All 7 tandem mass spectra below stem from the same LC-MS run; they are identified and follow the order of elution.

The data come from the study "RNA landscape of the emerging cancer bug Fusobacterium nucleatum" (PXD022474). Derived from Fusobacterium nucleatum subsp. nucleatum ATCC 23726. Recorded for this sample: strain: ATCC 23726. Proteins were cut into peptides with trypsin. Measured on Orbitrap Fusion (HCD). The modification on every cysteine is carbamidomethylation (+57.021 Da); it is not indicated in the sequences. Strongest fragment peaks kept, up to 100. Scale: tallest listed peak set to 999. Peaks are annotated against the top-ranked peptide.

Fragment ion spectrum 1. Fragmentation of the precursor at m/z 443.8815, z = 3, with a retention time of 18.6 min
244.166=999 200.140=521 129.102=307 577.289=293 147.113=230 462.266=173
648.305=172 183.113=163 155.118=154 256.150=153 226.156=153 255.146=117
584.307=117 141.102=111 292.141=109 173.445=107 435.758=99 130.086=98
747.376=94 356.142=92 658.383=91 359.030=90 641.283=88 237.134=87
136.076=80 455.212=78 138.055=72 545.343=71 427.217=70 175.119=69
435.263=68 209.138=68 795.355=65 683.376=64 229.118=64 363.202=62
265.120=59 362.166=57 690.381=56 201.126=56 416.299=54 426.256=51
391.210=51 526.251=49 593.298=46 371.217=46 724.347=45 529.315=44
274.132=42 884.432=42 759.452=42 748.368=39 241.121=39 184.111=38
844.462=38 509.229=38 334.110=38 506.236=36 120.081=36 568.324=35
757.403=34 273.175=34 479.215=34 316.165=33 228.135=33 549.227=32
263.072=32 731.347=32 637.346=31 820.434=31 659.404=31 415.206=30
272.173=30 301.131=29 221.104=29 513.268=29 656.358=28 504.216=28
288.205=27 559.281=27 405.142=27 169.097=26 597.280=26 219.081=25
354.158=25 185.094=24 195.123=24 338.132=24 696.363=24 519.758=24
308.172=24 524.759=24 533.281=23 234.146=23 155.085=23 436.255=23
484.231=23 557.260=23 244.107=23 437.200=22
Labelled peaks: y(1) +K = 147.113 | y(2) +P = 244.166 | y(4) +M(+15.99)D = 506.236 | y(6) +AA = 648.305 | y(7) +V = 747.376 | y(8) +H = 884.432 | b(2) +NI = 228.135 | b(5)(2+) +AM(+15.99)H = 292.141 | y(1)-18 = 129.102 | y(1)-17 = 130.086 | y(2)-18 = 226.156 | y(5)-64 = 513.268 | y(6)-64 = 584.307 | y(7)-64 = 683.376 | y(8)-64 = 820.434 | a(2) = 200.140 | int. HVA = 308.172 | int. AM(+15.99)D = 334.110 | int. AM(+15.99)H = 356.142 | int. AAM(+15.99)D = 405.142 | int. AM(+15.99)HV = 455.212
Possible peptides:
1. NIAM(+15.99)HVAAM(+15.99)DPK - 0.99
PTMs: oxidation on M4 and oxidation on M9
Chemical formula: C55H92N16O18S2
Precursor neutral mass: 1328.623 Da
Order not shown by the fragments: N1-I2, A3-M4, M9-D10

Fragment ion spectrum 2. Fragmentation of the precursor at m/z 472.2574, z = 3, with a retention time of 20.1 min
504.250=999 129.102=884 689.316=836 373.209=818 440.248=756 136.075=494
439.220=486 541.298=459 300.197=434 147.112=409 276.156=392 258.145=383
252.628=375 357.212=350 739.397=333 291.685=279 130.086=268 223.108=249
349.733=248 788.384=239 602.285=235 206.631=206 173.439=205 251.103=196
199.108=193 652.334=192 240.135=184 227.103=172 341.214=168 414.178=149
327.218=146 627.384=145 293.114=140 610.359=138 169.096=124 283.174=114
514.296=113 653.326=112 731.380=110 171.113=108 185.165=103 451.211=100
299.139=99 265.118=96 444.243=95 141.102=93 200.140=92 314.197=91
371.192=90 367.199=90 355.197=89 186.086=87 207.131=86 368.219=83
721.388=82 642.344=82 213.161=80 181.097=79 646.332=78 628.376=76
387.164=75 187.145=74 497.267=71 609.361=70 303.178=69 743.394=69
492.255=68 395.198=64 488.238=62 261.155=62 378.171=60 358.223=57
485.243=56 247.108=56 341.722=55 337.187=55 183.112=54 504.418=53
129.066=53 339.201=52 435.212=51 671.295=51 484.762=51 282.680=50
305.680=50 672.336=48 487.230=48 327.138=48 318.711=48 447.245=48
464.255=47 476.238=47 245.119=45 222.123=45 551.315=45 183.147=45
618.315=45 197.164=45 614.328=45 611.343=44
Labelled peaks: y(1) +K = 147.112 | y(2) +E = 276.156 | y(3) +Y = 439.220 | y(4) +Y = 602.285 | y(5) +S = 689.316 | y(6) +V = 788.384 | b(2)(2+) +KK = 129.102 | b(4) +QE = 514.296 | b(5) +L = 627.384 | b(5)(2+) = 314.197 | y(1)-17 = 130.086 | y(2)-18 = 258.145 | y(5)-18 = 671.295 | b(4)-17 = 497.267 | b(5)-17 = 610.359 | b(5)-17(2+) = 305.680 | int. QEL = 371.192 | imm(Y) = 136.075
Possible peptides:
1. KKQELVSYYEK - 0.99
PTMs: none
Chemical formula: C65H103N15O20
Precursor neutral mass: 1413.750 Da
Order not shown by the fragments: Q3-E4
Another precursor seems to contribute: KEVM(+15.99)PAPTPAPEK, 3+, precursor 470.91. Ions: b(3) = 357.212 | y(3) = 373.209 | y(4) = 444.243 | b(4) = 504.250 | y(5) = 541.298 | y(6) = 642.344 | b(6) = 672.336 | y(7) = 739.397

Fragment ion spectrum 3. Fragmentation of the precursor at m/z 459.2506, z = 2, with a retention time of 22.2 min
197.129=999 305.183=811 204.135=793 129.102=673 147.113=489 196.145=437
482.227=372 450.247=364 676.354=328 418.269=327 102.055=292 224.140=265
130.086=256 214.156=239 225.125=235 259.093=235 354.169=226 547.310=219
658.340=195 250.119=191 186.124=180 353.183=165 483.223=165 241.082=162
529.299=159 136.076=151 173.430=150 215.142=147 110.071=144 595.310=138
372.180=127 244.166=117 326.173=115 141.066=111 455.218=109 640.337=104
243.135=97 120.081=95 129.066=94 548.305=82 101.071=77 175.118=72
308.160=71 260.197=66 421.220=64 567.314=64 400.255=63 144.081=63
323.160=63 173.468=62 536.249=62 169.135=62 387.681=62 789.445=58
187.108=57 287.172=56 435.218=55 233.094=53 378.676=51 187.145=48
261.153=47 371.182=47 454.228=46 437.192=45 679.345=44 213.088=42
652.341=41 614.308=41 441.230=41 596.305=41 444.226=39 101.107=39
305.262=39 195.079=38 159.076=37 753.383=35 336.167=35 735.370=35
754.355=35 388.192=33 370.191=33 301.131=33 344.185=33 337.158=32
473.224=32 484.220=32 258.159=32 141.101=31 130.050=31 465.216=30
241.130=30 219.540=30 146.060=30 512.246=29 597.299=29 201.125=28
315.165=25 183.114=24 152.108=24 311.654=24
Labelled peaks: y(1) +K = 147.113 | y(2) +G = 204.135 | y(3) +T = 305.183 | y(4) +L = 418.269 | y(5) +E = 547.310 | y(6) +E = 676.354 | y(7) +L = 789.445 | y(1)-18 = 129.102 | y(1)-17 = 130.086 | y(2)-18 = 186.124 | y(2)-17 = 187.108 | y(3)-18 = 287.172 | y(4)-18 = 400.255 | y(4)-17(2+) = 201.125 | y(5)-18 = 529.299 | y(6)-18 = 658.340 | b(2)-18 = 224.140 | b(2)-17 = 225.125 | b(3)-18 = 353.183 | b(3)-17 = 354.169 | b(4)-18 = 482.227 | b(5)-18 = 595.310 | b(7)-18 = 753.383 | b(7)-17 = 754.355 | a(1) = 101.071 | a(2) = 214.156 | precursor-18(2+) = 450.247 | int. TG-18 = 141.066 | int. TG = 159.076 | int. LT-28 = 187.145 | int. LT-18 = 197.129 | int. LT = 215.142 | int. EE-18 = 241.082 | int. LE = 243.135 | int. EE = 259.093 | int. ELT-18 = 326.173 | int. ELT = 344.185 | int. LEE = 372.180 | int. EELT = 473.224 | imm(K) = 101.107 | imm(E) = 102.055
Possible peptides:
1. QLEELTGK - 0.99
PTMs: none
Chemical formula: C39H68N10O15
Precursor neutral mass: 916.487 Da
Order not shown by the fragments: none

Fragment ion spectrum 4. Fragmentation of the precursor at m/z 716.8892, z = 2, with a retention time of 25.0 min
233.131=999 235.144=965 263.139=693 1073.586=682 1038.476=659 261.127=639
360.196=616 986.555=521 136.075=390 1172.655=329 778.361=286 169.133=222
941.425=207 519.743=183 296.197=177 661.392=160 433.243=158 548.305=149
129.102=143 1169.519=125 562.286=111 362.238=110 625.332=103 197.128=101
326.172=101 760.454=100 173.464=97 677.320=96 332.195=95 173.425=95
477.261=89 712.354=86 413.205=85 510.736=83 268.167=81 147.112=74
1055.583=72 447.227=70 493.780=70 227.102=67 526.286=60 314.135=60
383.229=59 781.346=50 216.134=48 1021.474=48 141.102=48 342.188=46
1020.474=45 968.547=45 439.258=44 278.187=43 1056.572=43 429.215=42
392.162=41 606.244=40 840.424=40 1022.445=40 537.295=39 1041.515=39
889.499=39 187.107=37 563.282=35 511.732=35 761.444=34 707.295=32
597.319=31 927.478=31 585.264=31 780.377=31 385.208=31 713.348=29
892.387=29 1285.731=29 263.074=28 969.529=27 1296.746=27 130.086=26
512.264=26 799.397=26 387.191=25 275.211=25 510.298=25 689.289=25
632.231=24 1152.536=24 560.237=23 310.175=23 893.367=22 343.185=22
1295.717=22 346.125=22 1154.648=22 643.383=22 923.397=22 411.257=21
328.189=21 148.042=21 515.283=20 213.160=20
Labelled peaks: y(1) +K = 147.112 | y(2) +K = 275.211 | y(3) +S = 362.238 | y(4) +D = 477.261 | y(5) +A = 548.305 | y(6) +L = 661.392 | y(7) +V = 760.454 | y(8) +E = 889.499 | y(9) +P = 986.555 | y(9)(2+) = 493.780 | y(10) +S = 1073.586 | y(10)(2+) = 537.295 | y(11) +V = 1172.655 | y(12) +L = 1285.731 | y(12)(2+) = 643.383 | b(2) +M(+15.99)L = 261.127 | b(3) +V = 360.196 | b(4) +S = 447.227 | y(1)-18 = 129.102 | y(1)-17 = 130.086 | y(9)-18 = 968.547 | y(9)-17 = 969.529 | y(10)-18 = 1055.583 | y(10)-17 = 1056.572 | y(11)-18 = 1154.648 | b(2)-64 = 197.128 | b(3)-64 = 296.197 | b(3)-18 = 342.188 | b(4)-64 = 383.229 | b(4)-18 = 429.215 | a(2) = 233.131 | a(3) = 332.195 | int. VS = 187.107 | int. LV = 213.160 | int. SK = 216.134 | int. PE = 227.102 | int. SPE = 314.135 | int. PEV = 326.172 | int. VSPE = 413.205 | int. PEVL = 439.258
Possible peptides:
1. M(+15.99)LVSPEVLADSKK - 0.99
PTMs: oxidation on M1
Chemical formula: C62H109N15O21S
Precursor neutral mass: 1431.764 Da
Order not shown by the fragments: none
Another precursor seems to contribute: YVMPYTDETGQK, 2+, precursor 716.33. Ions: b(2) = 263.139 | y(4) = 433.243 | y(5) = 562.286 | y(7) = 778.361 | y(8) = 941.425 | y(9) = 1038.476 | y(10) = 1169.519

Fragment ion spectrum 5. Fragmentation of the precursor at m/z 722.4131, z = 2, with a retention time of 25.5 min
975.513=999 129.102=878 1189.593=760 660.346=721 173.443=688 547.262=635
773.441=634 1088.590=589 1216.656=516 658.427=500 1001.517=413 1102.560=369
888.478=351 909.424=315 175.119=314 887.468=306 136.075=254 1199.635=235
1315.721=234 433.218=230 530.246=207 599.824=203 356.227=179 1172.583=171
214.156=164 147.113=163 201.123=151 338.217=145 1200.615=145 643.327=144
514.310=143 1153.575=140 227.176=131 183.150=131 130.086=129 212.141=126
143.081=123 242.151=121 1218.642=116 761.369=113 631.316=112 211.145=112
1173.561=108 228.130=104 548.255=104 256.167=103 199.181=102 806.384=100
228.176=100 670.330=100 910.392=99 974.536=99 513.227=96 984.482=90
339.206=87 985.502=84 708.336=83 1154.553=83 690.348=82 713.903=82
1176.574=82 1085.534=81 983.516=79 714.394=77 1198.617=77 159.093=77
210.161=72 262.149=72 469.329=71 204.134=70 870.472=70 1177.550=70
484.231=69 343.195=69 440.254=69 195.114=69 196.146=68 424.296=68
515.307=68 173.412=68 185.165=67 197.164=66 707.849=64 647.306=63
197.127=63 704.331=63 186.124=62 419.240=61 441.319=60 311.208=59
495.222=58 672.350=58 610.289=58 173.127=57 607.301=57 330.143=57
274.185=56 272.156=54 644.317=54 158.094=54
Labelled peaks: y(1) +R = 175.119 | y(2) +V = 274.185 | y(6) = 658.427 | y(7) +D = 773.441 | y(8) +D = 888.478 | y(9) +S = 975.513 | y(10) +I = 1088.590 | y(11) +Q = 1216.656 | y(12) +V = 1315.721 | b(3) +KVQ = 356.227 | y(1)-17 = 158.094 | y(8)-18 = 870.472 | y(11)-17 = 1199.635 | y(11)-18(2+) = 599.824 | b(2)-18 = 210.161 | b(2)-17 = 211.145 | b(3)-18 = 338.217 | b(3)-17 = 339.206 | precursor-17(2+) = 713.903
Possible peptides:
1. KVQISDDGTIIVR - 0.99
PTMs: none
Chemical formula: C62H110N18O21
Precursor neutral mass: 1442.812 Da
Order not shown by the fragments: G8-I11
Another precursor seems to contribute: AAISTNNLLNGNSR, 2+, precursor 722.88. Ions: b(2) = 143.081 | b(3) = 256.167 | y(2) = 262.149 | b(4) = 343.195 | y(4) = 433.218 | y(5) = 547.262 | y(6) = 660.346 | y(8) = 887.468 | y(9) = 1001.517 | y(10) = 1102.560 | y(11) = 1189.593

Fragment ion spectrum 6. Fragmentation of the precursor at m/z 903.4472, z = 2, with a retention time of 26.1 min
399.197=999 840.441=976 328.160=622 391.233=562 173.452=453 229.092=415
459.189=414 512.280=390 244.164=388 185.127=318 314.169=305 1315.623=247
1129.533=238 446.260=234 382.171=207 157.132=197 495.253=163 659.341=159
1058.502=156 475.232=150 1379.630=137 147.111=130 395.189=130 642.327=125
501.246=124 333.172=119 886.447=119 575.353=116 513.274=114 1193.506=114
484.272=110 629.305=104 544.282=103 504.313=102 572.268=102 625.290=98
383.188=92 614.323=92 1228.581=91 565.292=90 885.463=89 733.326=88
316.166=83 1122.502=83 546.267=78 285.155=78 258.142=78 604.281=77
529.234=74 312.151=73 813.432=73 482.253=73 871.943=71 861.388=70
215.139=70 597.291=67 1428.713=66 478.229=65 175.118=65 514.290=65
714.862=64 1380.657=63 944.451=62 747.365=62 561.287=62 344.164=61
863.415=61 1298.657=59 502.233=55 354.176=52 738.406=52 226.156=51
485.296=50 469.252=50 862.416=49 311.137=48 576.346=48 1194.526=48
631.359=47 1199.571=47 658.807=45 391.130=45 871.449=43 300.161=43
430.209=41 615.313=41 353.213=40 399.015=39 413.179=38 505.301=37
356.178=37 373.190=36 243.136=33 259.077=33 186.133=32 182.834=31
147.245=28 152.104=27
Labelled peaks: y(1) +R = 175.118 | y(3) +WN = 475.232 | y(4) +E = 604.281 | y(5) +E = 733.326 | y(8) +NM(+15.99)K = 1122.502 | y(11) +SVA = 1379.630 | b(2) +AL = 185.127 | b(3) +E = 314.169 | b(5) +IS = 514.290 | y(7)-64 = 944.451 | y(8)-64 = 1058.502 | y(9)-64 = 1129.533 | y(12)-64 = 1428.713 | a(2) = 157.132 | b(2) isotope = 186.133
Possible peptides:
1. ALEISVANM(+15.99)KEEWNR - 0.90
PTMs: oxidation on M9
Chemical formula: C77H124N22O26S
Precursor neutral mass: 1804.880 Da
Order not shown by the fragments: A1-L2, V6-A7, N8-K10, W13-N14

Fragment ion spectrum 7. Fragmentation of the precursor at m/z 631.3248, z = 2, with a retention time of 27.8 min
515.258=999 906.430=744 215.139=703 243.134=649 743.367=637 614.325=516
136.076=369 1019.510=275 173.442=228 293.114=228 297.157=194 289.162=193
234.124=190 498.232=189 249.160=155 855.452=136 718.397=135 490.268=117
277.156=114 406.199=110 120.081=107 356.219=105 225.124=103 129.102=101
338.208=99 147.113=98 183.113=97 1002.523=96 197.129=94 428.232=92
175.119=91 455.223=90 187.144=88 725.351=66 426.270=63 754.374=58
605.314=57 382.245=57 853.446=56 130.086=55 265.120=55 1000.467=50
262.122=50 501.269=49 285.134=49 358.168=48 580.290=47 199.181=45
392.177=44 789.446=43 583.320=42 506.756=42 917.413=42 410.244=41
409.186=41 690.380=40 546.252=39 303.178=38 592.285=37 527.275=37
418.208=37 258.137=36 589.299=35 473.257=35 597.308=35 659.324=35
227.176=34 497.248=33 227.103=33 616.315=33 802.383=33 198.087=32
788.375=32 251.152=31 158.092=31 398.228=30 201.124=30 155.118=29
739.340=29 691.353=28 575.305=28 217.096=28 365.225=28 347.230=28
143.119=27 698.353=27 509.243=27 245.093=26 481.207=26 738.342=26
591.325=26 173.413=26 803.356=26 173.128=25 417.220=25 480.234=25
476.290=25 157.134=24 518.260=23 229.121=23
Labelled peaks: y(1) +R = 175.119 | y(3) +GG = 289.162 | y(4) +E = 418.208 | y(5) +P = 515.258 | y(5)(2+) = 258.137 | y(6) +V = 614.325 | y(7) +E = 743.367 | y(8) +Y = 906.430 | y(9) +L = 1019.510 | b(2) +EL = 243.134 | b(3) +L = 356.219 | y(1)-17 = 158.092 | y(5)-18 = 497.248 | y(5)-17 = 498.232 | y(6)-17 = 597.308 | y(7)-18 = 725.351 | b(2)-18 = 225.124 | b(3)-18 = 338.208 | b(4)-18 = 501.269 | a(2) = 215.139 | int. VP = 197.129 | int. LL-28 = 199.181 | int. PE = 227.103 | int. LL = 227.176 | int. LY-28 = 249.160 | int. YE-28 = 265.120 | int. LY = 277.156 | int. YE = 293.114 | int. LYE = 406.199 | imm(Y) = 136.076
Possible peptides:
1. ELLYEVPEGGR - 0.99
PTMs: none
Chemical formula: C56H88N14O19
Precursor neutral mass: 1260.635 Da
Order not shown by the fragments: E1-L2